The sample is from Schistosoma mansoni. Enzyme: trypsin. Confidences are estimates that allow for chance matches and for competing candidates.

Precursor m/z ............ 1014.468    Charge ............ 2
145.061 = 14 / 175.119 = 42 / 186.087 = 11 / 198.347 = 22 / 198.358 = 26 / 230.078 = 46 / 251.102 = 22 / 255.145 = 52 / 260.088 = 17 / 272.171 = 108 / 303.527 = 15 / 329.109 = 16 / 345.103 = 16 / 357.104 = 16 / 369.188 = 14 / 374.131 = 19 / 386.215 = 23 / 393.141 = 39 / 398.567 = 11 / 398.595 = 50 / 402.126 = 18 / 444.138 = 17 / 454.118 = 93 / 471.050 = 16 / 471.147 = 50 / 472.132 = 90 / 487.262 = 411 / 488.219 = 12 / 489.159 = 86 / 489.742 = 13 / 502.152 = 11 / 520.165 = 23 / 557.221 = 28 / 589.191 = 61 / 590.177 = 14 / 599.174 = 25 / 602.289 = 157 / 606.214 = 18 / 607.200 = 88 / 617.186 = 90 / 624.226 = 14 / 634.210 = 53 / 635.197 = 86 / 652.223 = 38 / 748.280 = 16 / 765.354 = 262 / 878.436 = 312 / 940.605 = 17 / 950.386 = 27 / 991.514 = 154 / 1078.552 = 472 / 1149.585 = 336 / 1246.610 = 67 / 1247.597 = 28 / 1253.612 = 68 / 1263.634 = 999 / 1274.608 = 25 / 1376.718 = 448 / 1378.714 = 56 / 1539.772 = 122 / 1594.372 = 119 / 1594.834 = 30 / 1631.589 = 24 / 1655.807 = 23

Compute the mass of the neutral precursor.
2026.921 Da, where the mass equals 2 times (m/z − 1.00728).

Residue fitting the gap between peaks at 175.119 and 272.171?
A gap of 97.052 fits proline (P), residue mass 97.053.

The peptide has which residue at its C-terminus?
R, arginine.

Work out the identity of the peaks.
y1 +R (175.119); y2 +P (272.171); y3 +N (386.215); y4 +T (487.262); y5 +D (602.289); y6 +Y (765.354); y7 +L (878.436); y8 +L (991.514); y9 +S (1078.552); y10 +A (1149.585); y11 +N (1263.634); y12 +I (1376.718); y13 +Y (1539.772); b2 +SG (145.061); b3 +D (260.088); b4 +N (374.131); b5 +D (489.159); b6 +Y (652.223); b9 +INA (950.386); y2-NH3 (255.145); y3-NH3 (369.188); y11-NH3 (1246.610); b4-NH3 (357.104); b5-H2O (471.147); b5-NH3 (472.132); b6-H2O (634.210); b6-NH3 (635.197); b7-NH3 (748.280); a6 (624.226); internal NA (186.087); internal DN (230.078); internal DND (345.103); internal NDY (393.141); internal GDND (402.126)

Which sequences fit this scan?
SGDNDYINASLLYDTNPR
Probability: 0.99
Lower-ranked matches: none

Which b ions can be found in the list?
b2, b3, b4, b5, b6 and b9.